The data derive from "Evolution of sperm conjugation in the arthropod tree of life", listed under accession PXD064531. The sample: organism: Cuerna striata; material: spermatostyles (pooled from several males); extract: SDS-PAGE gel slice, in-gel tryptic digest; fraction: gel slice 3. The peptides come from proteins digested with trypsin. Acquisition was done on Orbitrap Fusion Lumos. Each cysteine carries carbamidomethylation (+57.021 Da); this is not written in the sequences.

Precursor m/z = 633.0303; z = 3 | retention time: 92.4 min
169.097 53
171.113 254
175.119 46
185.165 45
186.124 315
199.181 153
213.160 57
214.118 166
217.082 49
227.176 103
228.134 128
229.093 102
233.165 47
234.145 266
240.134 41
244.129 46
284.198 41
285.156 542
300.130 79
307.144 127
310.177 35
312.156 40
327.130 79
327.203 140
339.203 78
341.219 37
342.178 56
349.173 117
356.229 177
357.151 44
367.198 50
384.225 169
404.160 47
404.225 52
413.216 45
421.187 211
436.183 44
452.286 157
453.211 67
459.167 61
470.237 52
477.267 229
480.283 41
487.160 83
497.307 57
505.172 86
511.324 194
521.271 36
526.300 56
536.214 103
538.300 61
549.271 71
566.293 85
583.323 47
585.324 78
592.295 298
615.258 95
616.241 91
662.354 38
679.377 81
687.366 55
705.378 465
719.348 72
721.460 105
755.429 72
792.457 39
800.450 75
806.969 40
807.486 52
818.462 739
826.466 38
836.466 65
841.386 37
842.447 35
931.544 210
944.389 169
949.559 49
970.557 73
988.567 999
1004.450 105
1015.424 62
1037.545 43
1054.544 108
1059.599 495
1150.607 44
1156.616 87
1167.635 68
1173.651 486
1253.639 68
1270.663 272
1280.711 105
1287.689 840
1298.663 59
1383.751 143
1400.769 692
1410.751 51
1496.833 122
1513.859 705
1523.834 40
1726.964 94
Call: GLNVLLNNAGILLDKDSK
Conf.: 0.99
PTMs: none | Matched intensity: 72% | Protein match: Short-chain dehydrogenase (g.27318, A0A1B6F671) | Position in protein: 83-100 | Neutral mass: 1896.069 Da
Annotated peaks: 234.15 -> y2; 349.17 -> y3; 477.27 -> y4; 592.30 -> y5; 705.38 -> y6; 818.46 -> y7; 931.54 -> y8; 988.57 -> y9; 1059.60 -> y10; 1173.65 -> y11; 1287.69 -> y12; 1400.77 -> y13; 1513.86 -> y14; 806.97 -> y15^2; 1726.96 -> y16; 171.11 -> b2; 285.16 -> b3; 384.23 -> b4; 497.31 -> b5; 687.37 -> y6-H2O; 800.45 -> y7-H2O; 970.56 -> y9-H2O; 1156.62 -> y11-NH3; 1270.66 -> y12-NH3; 1383.75 -> y13-NH3; 1496.83 -> y14-NH3; 367.20 -> b4-NH3; 480.28 -> b5-NH3; 356.23 -> a4; 185.17 -> VL-CO internal; 186.12 -> NV-CO internal; 199.18 -> LL-CO internal; 213.16 -> VL internal; 214.12 -> NV internal; 227.18 -> LL internal; 228.13 -> LN internal; 229.09 -> NN internal; 244.13 -> DK internal; 284.20 -> GIL internal; 300.13 -> NNA internal; 327.20 -> LNV internal; 341.22 -> LLN internal; 342.18 -> LNN internal; 357.15 -> NNAG internal; 413.22 -> LNNA internal